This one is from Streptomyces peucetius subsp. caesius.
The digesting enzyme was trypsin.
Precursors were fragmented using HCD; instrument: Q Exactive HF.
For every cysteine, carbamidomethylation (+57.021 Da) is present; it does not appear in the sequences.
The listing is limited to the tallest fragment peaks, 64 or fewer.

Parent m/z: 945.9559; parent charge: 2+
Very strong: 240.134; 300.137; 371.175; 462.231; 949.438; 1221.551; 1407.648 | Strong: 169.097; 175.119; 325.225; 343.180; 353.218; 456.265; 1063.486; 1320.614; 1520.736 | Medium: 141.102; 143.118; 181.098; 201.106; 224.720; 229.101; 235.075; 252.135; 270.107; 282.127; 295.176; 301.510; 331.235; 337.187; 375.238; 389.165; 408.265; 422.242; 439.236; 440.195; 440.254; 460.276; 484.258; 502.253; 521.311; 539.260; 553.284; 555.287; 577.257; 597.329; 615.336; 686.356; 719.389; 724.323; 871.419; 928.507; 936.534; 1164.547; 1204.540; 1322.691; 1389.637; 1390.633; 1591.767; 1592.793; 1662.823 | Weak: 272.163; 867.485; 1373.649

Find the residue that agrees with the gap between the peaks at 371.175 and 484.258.
The distance between the peaks is 113.083, which fits the residue mass of leucine or isoleucine (L/I), 113.084.

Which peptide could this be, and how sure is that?
MPAAISVGTNPQFDGTER (prob. 99%)

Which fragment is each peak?
141.102 is PA-CO internal, 169.097 is PA internal, 175.119 is y1, 201.106 is a2, 229.101 is b2, 240.134 is PAA internal, 272.163 is AIS internal, 282.127 is b3-H2O, 300.137 is b3, 343.180 is a4, 353.218 is PAAI internal, 371.175 is b4, 456.265 is a5, 462.231 is y4, 484.258 is b5, 553.284 is b6-H2O, 577.257 is y5, 724.323 is y6, 949.438 is y8, 1063.486 is y9, 1221.551 is y11, 1320.614 is y12, 1389.637 is y13-H2O, 1390.633 is y13-NH3, 1407.648 is y13, 1520.736 is y14, 1591.767 is y15, 1662.823 is y16

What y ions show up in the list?
y1, y4, y5, y6, y8, y9, y11, y12, y13, y14, y15 and y16.

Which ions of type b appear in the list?
b2, b3, b4 and b5.

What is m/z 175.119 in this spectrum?
The ion at m/z 175.119 is y1, corresponding to the last residue (R), charge 1+.